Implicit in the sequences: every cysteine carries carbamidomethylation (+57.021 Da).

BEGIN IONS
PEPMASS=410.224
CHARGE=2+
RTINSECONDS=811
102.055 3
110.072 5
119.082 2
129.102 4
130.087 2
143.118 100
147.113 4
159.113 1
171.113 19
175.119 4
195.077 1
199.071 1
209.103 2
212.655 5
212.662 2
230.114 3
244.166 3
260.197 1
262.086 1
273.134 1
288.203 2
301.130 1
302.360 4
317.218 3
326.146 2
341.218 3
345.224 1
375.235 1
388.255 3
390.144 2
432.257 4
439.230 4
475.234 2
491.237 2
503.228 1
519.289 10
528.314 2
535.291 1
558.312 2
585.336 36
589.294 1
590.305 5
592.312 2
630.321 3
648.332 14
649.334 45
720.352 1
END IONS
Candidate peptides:
1. GIGGM[Oxidation]AGLK | 0.99
Cleavages seen: 7 of 8 | From protein: Signal recognition particle protein (ffh, A0AAP3HFS4) | Measured neutral mass: 818.433 Da
Ion assignments: 147.11 (y1), 260.20 (y2), 317.22 (y3), 388.26 (y4), 535.29 (y5), 592.31 (y6), 649.33 (y7), 171.11 (b2), 503.23 (b6), 129.10 (y1-H2O), 130.09 (y1-NH3), 528.31 (y6-CH4SO), 585.34 (y7-CH4SO), 439.23 (b6-CH4SO), 143.12 (a2), 475.23 (a6), 262.09 (int(GGM[Oxidation]))

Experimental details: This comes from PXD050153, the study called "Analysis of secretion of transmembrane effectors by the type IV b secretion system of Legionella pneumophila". Origin (species): Legionella pneumophila. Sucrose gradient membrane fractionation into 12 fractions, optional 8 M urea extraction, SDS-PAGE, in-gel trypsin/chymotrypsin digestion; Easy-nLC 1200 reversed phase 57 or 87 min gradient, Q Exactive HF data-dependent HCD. The enzyme used for digestion was trypsin. Fragment ions were generated by HCD.